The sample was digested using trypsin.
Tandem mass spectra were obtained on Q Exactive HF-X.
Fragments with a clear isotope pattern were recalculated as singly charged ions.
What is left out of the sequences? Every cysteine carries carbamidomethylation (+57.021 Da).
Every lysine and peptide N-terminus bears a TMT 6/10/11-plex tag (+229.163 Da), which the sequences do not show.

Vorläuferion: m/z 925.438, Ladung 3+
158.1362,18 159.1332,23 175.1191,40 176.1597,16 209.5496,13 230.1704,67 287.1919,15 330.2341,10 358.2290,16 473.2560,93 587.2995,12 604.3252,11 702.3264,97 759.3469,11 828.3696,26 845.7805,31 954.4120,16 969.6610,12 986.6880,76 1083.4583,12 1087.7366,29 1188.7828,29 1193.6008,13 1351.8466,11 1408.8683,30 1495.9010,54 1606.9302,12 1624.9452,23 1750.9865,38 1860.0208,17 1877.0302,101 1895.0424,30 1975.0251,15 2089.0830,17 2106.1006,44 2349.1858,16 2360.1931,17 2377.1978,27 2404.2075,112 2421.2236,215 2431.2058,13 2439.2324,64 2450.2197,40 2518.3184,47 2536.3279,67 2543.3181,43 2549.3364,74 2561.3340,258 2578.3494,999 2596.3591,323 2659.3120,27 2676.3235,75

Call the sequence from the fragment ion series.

From precursor m/z 925.438 and charge 3+, the neutral mass comes to 2773.292 Da.

With water plus a proton (19.018) as the starting point, the y ladder from the C-terminus reads:
y1 175.1191: +156.1013 = R
y? 986.6880: +811.5689 = an open gap
y? 1087.7366: +101.0486 = T
y? 1188.7828: +101.0462 = T
y? 1351.8466: +163.0638 = Y
y? 1408.8683: +57.0217 = G
y? 1495.9010: +87.0327 = S
y? 1624.9452: +129.0442 = E
Going from the last y ion to the whole peptide (MH+): 1149.35 = an open gap

Series: b; read from: N-terminus; start: a proton (1.007):
b1 287.1919: +286.1846 = G with the terminal +229.16
b2 358.2290: +71.0371 = A
b3 473.2560: +115.0270 = D
b4 587.2995: +114.0435 = N
b5 702.3264: +115.0269 = D
b6 759.3469: +57.0205 = G

Given the precursor mass, the b ion at 759.3469 and the y ion at 1624.9452 break bonds that are 391.01 apart: an open gap

Partial sequence: GADNDG[391.01 Da]ESGYTT[811.5689 Da]R.

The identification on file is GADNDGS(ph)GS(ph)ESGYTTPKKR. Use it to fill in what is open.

391.01 = S(ph)GS(ph) (calculated 391.018)
811.5689 = PK(tmt)K(tmt) (calculated 811.569)
Whole peptide: calculated 2773.293 Da, measured 2773.292.

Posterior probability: 0.98
Fragment assignments: y1 at 175.1191; intact tag at 230.1704; b1 at 287.1919; a2 at 330.2341; b2 at 358.2290; b3 at 473.2560; b4 at 587.2995; b5 at 702.3264; b6 at 759.3469; b7-H3PO4 at 828.3696; y4-NH3 at 969.6610; y4 at 986.6880; y5 at 1087.7366; y6 at 1188.7828; y7 at 1351.8466; y8 at 1408.8683; y9 at 1495.9010; y10-H2O at 1606.9302; y10 at 1624.9452; y12-H3PO4 at 1750.9865